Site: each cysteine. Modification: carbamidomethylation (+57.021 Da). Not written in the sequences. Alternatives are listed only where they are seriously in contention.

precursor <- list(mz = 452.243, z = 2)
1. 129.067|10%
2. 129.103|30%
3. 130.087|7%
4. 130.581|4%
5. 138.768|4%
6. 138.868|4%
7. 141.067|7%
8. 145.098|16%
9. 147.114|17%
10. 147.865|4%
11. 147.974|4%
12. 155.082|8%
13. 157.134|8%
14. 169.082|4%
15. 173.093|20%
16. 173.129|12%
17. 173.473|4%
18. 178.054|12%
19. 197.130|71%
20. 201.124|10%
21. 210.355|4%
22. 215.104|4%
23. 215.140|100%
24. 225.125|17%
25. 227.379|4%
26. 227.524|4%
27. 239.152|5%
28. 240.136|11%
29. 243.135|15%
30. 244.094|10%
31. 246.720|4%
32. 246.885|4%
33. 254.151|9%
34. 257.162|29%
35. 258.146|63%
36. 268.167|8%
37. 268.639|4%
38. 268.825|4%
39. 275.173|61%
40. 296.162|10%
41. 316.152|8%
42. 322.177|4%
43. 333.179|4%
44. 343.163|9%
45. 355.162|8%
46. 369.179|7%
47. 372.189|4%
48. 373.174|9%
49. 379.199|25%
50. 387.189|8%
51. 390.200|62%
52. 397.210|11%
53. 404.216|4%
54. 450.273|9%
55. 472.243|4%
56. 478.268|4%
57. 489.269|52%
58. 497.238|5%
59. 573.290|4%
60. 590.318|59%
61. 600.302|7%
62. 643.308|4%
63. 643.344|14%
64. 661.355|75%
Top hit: ELATVDQK
Estimated confidence: firm
Modifications: none | Formula: C38H66N10O15 | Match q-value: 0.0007 | Source protein: Dissimilatory sulfite reductase (Desulfoviridin), alpha and beta subunits (asrC, Q1Q5M8) | Taxon: Kuenenia stuttgartiensis | Precursor neutral mass: 902.471 Da
Ions assigned:
129.103 y1-H2O
130.087 y1-NH3
145.098 int AT-CO
147.114 y1
155.082 int AT-H2O
173.093 int AT
173.129 int TV-CO
201.124 int TV
215.104 int VD
215.140 a2
225.125 b2-H2O
243.135 b2
244.094 int DQ
257.162 y2-H2O
258.146 y2-NH3
275.173 y2
296.162 b3-H2O
316.152 int TVD
322.177 y6-H2O²⁺
343.163 int VDQ
372.189 y3-H2O
373.174 y3-NH3
387.189 int ATVD
390.200 y3
397.210 b4-H2O
472.243 y4-NH3
489.269 y4
573.290 y5-NH3
590.318 y5
643.344 y6-H2O
661.355 y6

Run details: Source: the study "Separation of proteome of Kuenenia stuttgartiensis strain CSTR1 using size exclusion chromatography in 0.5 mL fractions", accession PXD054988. The sample comes from Candidatus Kuenenia stuttgartensis. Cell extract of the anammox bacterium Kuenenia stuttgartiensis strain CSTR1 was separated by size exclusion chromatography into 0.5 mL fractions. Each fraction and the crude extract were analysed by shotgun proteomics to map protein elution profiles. Conditions of this sample: run type: fraction series; strain: CSTR1; material: cell extract; extract: size exclusion fraction F18 (0.5 mL); fraction: F18. Proteolysis: trypsin. Acquired on Orbitrap Fusion with HCD.